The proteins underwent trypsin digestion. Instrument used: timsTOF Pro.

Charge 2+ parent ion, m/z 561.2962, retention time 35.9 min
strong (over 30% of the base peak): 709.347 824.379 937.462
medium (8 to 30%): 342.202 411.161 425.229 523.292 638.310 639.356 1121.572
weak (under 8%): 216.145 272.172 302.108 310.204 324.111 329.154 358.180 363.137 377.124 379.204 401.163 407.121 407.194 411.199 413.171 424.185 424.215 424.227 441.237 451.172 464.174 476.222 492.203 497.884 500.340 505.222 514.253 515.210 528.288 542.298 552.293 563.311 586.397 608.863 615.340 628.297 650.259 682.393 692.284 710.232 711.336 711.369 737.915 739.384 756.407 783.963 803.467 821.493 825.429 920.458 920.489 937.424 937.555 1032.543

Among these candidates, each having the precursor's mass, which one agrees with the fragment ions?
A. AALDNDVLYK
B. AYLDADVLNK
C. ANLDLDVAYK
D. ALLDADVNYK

D; ALLDADVNYK. The b and y ions that match come to 0 for A, 0 for B, 0 for C and 6 for D.

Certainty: 0.99
Peak identities: [(424.215, "y3"), (523.292, "y4"), (638.310, "y5"), (709.347, "y6"), (824.379, "y7"), (937.462, "y8"), (407.194, "y3-NH3"), (1032.543, "y9-H2O"), (552.293, "p-H2O++"), (342.202, "internal LLD"), (401.163, "internal DADV")]